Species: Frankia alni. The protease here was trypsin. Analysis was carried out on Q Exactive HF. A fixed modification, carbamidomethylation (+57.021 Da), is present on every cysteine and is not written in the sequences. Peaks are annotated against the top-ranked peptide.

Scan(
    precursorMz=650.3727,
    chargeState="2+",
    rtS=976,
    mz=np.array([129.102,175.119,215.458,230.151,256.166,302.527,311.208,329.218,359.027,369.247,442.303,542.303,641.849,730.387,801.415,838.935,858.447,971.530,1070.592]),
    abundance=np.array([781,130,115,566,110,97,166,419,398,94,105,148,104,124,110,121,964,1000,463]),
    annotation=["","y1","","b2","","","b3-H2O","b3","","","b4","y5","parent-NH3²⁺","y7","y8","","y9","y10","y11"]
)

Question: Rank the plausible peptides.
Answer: TKVLGASTPAQAR
Probability: 99%

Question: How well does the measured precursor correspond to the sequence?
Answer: The theoretical value, m/z 650.3726, yields a relative error of +0.2 ppm.

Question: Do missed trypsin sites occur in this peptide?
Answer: The count is 1, after K2.

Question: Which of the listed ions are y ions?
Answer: y1, y5, y7, y8, y9, y10 and y11.

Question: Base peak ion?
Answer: That's y10 at m/z 971.530, in other words the last 10 residues (LGASTPAQAR), charge 1+.